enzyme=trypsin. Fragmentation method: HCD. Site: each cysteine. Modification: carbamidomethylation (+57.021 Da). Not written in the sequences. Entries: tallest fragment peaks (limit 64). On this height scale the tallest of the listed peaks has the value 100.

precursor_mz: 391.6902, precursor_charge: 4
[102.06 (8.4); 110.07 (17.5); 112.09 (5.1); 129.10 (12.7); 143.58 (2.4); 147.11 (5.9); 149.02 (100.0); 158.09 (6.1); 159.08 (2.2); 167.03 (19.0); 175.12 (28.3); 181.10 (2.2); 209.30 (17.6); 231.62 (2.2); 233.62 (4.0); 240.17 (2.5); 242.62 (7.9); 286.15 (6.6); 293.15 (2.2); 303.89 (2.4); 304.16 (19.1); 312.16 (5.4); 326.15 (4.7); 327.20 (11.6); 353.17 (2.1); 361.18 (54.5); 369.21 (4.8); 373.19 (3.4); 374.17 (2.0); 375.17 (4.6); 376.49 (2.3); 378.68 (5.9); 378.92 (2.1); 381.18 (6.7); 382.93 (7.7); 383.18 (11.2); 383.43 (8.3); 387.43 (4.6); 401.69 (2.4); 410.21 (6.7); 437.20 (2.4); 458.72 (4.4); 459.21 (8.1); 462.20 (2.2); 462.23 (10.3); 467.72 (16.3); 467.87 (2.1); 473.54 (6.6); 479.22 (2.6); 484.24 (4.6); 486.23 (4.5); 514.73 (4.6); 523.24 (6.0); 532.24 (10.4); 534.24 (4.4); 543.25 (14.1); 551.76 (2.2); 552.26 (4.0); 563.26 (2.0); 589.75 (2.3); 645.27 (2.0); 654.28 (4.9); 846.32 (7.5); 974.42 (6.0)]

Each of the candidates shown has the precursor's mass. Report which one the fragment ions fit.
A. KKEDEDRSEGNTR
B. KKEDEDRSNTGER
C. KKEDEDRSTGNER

Option B.

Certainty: confident, 99%
Ions assigned: imm. E at 102.06, imm. R-NH3 at 112.09, b2 2+ at 129.10, y2-H2O 2+ at 143.58, y1-NH3 at 158.09, internal TG at 159.08, y1 at 175.12, y3 2+ at 181.10, y4 2+ at 231.62, b2-NH3 at 240.17, b4-NH3 2+ at 242.62, y2-H2O at 286.15, y2 at 304.16, y3 at 361.18, b3-NH3 at 369.21, p-NH3 4+ at 387.43, y7-NH3 2+ at 401.69, y7 2+ at 410.21, y8-H2O 2+ at 458.72, y8-NH3 2+ at 459.21, y4 at 462.23, y8 2+ at 467.72, y12 3+ at 479.22, b4-NH3 at 484.24, b8-NH3 2+ at 486.23, y9-H2O 2+ at 523.24, y9 2+ at 532.24, b9-NH3 2+ at 543.25, b9 2+ at 551.76, y10 2+ at 589.75, y11-H2O 2+ at 645.27, y11 2+ at 654.28